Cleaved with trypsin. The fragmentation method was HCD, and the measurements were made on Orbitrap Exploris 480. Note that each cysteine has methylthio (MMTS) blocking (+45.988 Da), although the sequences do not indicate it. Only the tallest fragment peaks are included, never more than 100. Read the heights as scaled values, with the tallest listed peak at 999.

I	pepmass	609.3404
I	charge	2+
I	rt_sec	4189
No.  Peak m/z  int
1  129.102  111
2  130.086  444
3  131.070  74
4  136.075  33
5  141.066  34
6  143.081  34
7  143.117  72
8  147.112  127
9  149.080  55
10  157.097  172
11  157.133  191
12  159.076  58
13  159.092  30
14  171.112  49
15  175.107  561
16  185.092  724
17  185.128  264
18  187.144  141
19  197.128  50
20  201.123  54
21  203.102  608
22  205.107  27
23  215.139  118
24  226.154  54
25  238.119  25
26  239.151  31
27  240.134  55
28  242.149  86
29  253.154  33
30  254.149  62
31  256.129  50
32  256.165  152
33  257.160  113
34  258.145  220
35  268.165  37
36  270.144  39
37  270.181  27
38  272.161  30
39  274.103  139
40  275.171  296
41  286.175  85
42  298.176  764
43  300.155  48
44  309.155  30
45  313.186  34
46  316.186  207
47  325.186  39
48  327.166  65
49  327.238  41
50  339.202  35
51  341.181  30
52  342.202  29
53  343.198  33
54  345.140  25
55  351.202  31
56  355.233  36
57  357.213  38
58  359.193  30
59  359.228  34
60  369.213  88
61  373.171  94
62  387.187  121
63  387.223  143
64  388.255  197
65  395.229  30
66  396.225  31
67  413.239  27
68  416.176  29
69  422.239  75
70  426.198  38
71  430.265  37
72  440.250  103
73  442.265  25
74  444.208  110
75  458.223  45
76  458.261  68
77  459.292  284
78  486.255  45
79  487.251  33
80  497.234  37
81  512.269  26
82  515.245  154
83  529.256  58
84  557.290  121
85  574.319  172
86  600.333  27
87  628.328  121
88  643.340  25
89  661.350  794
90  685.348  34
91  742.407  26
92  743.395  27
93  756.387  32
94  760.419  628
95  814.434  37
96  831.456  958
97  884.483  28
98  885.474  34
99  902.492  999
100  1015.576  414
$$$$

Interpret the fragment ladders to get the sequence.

A precursor at m/z 609.3404 with charge 2+ means a neutral mass of 1216.666 Da.

y series | from C-terminus | start H2O + H+ (19.018):
y1 147.112: +128.094 = K
y2 275.171: +128.059 = Q
y3 388.255: +113.084 = L/I
y4 459.292: +71.037 = A
y5 574.319: +115.027 = D
y6 661.350: +87.031 = S
y7 760.419: +99.069 = V
y8 831.456: +71.037 = A
y9 902.492: +71.036 = A
y10 1015.576: +113.084 = L/I
Delta mass, final y ion to intact peptide (MH+): 202.10 = a gap consistent with A + M, or T + T

Reading the b ions from the N-terminus, with a proton (1.007) as the start:
b2 203.102: +202.095 = a gap consistent with A + M, or T + T
b3 316.186: +113.084 = L/I
b4 387.223: +71.037 = A
b5 458.261: +71.038 = A

Result: (202.095 Da)LAAVSDALQK, incomplete where a mass is shown. L = Leu or Ile.

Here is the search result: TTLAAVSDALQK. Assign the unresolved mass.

TT weighs 202.095, for the gap of 202.095.
Its calculated mass is 1216.666 Da, and the precursor gives 1216.666.

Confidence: very strong, 99%
Peak annotations: y1-H2O (129.102); y1-NH3 (130.086); int. AA (143.081); int. AV-CO (143.117); y1 (147.112); int. LA-CO (157.133); int. AV (171.112); a2 (175.107); b2-H2O (185.092); int. LA (185.128); int. TL-CO (187.144); int. TL-H2O (197.128); b2 (203.102); int. TL (215.139); int. LQ (242.149); int. LAA (256.165); y2-H2O (257.160); y2-NH3 (258.145); int. TLA-H2O (268.165); int. SDA (274.103); y2 (275.171); int. TLA (286.175); b3-H2O (298.176); int. DAL (300.155); int. ALQ (313.186); b3 (316.186); int. LAAV (355.233); int. TLAA (357.213); a4 (359.228); b4-H2O (369.213); int. AVSD (373.171); int. SDAL (387.187); b4 (387.223); y3 (388.255); a5 (430.265); b5-H2O (440.250); y4-NH3 (442.265); b5 (458.261); y4 (459.292); y5-NH3 (557.290); y5 (574.319); prec-H2O^2 (600.333); y6-H2O (643.340); y6 (661.350); y7-H2O (742.407); y7-NH3 (743.395); y7 (760.419); y8-NH3 (814.434); y8 (831.456); y9-H2O (884.483); y9-NH3 (885.474); y9 (902.492); y10 (1015.576)